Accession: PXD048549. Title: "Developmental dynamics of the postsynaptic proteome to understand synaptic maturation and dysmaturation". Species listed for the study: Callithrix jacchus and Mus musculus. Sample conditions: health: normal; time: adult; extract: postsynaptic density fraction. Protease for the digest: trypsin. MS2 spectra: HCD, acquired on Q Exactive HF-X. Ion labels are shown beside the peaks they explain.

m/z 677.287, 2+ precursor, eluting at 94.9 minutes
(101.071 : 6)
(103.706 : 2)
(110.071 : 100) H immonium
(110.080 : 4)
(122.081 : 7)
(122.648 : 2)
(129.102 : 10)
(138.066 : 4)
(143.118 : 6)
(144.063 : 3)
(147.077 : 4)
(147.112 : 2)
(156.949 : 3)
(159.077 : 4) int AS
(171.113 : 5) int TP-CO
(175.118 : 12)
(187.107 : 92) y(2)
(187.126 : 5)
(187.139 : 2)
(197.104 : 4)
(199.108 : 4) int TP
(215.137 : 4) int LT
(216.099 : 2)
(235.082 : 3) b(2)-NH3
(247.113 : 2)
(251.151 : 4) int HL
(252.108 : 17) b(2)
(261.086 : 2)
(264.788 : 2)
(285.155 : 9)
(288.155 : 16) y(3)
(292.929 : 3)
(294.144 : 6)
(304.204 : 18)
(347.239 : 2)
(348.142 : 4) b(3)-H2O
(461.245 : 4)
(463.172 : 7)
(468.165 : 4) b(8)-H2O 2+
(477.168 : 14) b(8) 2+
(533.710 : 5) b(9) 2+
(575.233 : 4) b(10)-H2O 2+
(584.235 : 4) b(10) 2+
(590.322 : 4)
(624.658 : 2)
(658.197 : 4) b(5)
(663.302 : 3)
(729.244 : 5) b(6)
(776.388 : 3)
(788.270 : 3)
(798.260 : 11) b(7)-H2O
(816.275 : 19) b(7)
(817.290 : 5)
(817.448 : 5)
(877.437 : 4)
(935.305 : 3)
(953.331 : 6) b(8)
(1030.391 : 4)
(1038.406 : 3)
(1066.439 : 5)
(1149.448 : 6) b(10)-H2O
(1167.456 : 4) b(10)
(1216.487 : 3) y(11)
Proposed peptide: HNNC(cm)MASHLTPA
ID confidence: secure, 99%
Explained intensity: 66%; Bond coverage: 8 of 11; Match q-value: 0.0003; Observed mass: 1352.559 Da; Cleavage: one end was not made by the enzyme; Stretches of unproven order: N3-M5, P11-A12